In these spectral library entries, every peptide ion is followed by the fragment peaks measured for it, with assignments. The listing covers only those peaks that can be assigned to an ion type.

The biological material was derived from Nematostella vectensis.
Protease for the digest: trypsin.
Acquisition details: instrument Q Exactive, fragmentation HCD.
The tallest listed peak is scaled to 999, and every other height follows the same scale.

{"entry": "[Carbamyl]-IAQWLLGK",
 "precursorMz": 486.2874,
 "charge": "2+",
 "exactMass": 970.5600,
 "productMz": [84.045, 84.081, 86.097, 101.071, 129.102, 130.086, 147.113, 157.097, 159.092, 186.124, 200.103, 204.134, 228.135, 300.170, 315.144, 317.218, 339.165, 356.193, 386.184, 413.255, 428.229, 430.302, 499.266, 542.273, 616.381, 727.413, 744.433, 815.472],
 "abundance": [16, 42, 647, 79, 999, 17, 45, 365, 46, 22, 61, 258, 69, 46, 20, 162, 14, 46, 78, 10, 38, 74, 44, 21, 135, 50, 49, 139],
 "annotation": ["imm Q-NH3", "imm K-NH3", "imm L/I", "imm Q", "a1+", "y1-NH3+", "y1+", "b1+", "imm W", "y2-H2O+", "internal AQ", "y2+", "b2+", "internal WL", "internal QW", "y3+", "b3-NH3+", "b3+", "internal AQW", "internal WLL", "internal QWL", "y4+", "internal AQWL", "b4+", "y5+", "y6-NH3+", "y6+", "y7+"]}
Posterior probability: 85%